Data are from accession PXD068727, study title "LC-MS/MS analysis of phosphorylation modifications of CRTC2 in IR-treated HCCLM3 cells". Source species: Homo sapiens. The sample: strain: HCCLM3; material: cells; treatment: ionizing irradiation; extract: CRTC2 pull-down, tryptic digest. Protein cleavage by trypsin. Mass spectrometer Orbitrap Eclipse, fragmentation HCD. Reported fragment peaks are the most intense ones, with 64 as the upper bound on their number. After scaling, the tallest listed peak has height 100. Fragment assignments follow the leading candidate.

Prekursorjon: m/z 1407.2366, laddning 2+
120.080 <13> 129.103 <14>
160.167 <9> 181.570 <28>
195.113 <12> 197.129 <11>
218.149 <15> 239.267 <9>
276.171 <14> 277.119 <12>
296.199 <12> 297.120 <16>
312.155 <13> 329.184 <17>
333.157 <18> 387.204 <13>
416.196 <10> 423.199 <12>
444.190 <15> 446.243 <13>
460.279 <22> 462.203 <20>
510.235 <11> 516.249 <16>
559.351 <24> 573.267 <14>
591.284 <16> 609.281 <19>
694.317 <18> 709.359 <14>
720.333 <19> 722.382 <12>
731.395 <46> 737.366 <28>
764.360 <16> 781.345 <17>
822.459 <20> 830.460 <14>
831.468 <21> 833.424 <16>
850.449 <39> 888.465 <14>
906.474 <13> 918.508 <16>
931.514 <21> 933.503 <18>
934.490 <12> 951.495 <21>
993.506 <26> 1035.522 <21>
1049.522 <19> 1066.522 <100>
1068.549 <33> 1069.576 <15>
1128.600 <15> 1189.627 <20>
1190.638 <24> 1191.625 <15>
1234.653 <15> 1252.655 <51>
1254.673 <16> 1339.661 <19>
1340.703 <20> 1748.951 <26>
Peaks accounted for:
ion	m/z
y(2)	218.15
y(4)	460.28
y(5)	559.35
y(7)	731.40
y(8)	830.46
y(9)	931.51
y(12)	1252.66
b(2)	276.17
b(6)	737.37
b(7)	850.45
b(8)	951.50
b(9)	1066.52
y(1)-H2O	129.10
y(3)-H2O	329.18
y(12)-H2O	1234.65
b(3)-H2O	387.20
b(4)-NH3	516.25
b(5)-NH3	573.27
b(6)-NH3	720.33
b(7)-NH3	833.42
a(7)	822.46
int. PV	197.13
int. FE	277.12
int. PVV	296.20
int. DPV	312.16
int. QGF	333.16
int. PSHT	423.20
int. QGFI	446.24
int. FEQG	462.20
Imm-F	120.08
First choice: KFEQGFITDPVVLSPSHTVGDVLEAK (confidence 99%)
Modifications: none; Monoisotopic mass: 2812.4647 Da; Mass error: -2.2 ppm; Share of listed intensity explained: 53%; Backbone bonds with an ion: 12 of 25; From protein: Inosine-5'-monophosphate dehydrogenase 1 (IMPDH1, P20839); Residues: 109-134; Taxon: Homo sapiens; Precursor neutral mass: 2812.459 Da; Residues the ladder does not order: K1-F2, E3-F6, P10-S14, P15-H17, G20-D21, L23-E24, A25-K26